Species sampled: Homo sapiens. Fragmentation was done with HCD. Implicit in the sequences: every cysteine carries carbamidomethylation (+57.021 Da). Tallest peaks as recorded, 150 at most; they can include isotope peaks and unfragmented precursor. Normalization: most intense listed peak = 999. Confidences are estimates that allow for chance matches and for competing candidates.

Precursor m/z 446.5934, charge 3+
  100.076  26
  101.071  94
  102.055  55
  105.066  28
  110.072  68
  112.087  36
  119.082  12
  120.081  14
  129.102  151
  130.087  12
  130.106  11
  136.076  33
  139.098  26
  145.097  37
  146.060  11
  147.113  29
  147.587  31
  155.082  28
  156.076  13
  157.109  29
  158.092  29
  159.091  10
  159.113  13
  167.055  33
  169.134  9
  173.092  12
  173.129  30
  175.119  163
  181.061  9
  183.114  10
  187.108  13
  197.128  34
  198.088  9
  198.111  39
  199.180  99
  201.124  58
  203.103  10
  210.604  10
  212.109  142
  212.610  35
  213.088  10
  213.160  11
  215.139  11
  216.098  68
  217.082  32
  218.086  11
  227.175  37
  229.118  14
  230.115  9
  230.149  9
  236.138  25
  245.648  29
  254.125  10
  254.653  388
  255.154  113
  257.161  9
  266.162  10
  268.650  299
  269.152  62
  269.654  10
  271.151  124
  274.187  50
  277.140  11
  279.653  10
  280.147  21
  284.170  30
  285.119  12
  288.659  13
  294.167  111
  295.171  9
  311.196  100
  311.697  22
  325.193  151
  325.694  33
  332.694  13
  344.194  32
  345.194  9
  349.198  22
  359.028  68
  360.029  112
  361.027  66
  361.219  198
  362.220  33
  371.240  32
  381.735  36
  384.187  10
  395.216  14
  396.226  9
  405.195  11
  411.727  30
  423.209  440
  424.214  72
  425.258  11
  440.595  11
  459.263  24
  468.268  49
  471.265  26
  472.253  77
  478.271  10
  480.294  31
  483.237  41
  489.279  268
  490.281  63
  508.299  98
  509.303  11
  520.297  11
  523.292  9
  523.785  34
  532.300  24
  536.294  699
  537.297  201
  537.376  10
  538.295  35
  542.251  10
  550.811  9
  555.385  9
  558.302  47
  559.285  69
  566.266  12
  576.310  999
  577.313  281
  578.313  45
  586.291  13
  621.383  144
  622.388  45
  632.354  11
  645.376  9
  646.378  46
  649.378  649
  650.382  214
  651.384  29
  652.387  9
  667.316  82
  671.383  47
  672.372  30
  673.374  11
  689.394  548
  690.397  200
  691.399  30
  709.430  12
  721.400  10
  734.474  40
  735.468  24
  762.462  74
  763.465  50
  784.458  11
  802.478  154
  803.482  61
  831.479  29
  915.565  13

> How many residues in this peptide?
The peptide has 11 residues.

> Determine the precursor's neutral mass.
The expression (m/z − 1.00728) × 3 evaluates to 1336.758 Da.

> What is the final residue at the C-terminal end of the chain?
It is arginine (R).

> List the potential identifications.
RHEILLSQSVR
ID confidence: high, 99%
Could also be: nothing close

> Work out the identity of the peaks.
mz,ion
101.071,imm Q
102.055,imm E
110.072,imm H
112.087,imm R-NH3
147.587,b2++
157.109,y1-H2O
158.092,y1-NH3
159.113,internal-SV-CO
173.129,internal-LS-CO
175.119,y1
183.114,internal-LS-H2O
187.108,internal-SV
198.088,internal-SQ-H2O
199.180,internal-IL-CO
201.124,internal-LS
203.103,b3-H2O++
212.109,b3++
212.610,b3++ iso1
216.098,internal-SQ
227.175,internal-IL
236.138,y4-H2O++
257.161,y2-NH3
268.650,b4++
269.152,b4++ iso1
269.654,b4++ iso2
274.187,y2
277.140,b2-NH3
279.653,y5-H2O++
280.147,y5-NH3++
288.659,y5++
294.167,b2
295.171,b2 iso1
325.193,b5++
325.694,b5++ iso1
344.194,y3-NH3
345.194,y3-NH3 iso1
361.219,y3
362.220,y3 iso1
381.735,b6++
395.216,a3
405.195,b3-H2O
423.209,b3
424.214,b3 iso1
471.265,y4-H2O
472.253,y4-NH3
489.279,y4
490.281,y4 iso1
508.299,a4
509.303,a4 iso1
536.294,b4
537.297,b4 iso1
538.295,b4 iso2
558.302,y5-H2O
559.285,y5-NH3
576.310,y5
577.313,y5 iso1
578.313,y5 iso2
621.383,a5
622.388,a5 iso1
632.354,b5-NH3
649.378,b5
650.382,b5 iso1
651.384,b5 iso2
652.387,b5 iso3
671.383,y6-H2O
672.372,y6-NH3
673.374,y6-NH3 iso1
689.394,y6
690.397,y6 iso1
691.399,y6 iso2
762.462,b6
763.465,b6 iso1
802.478,y7
803.482,y7 iso1
831.479,b7-H2O
915.565,y8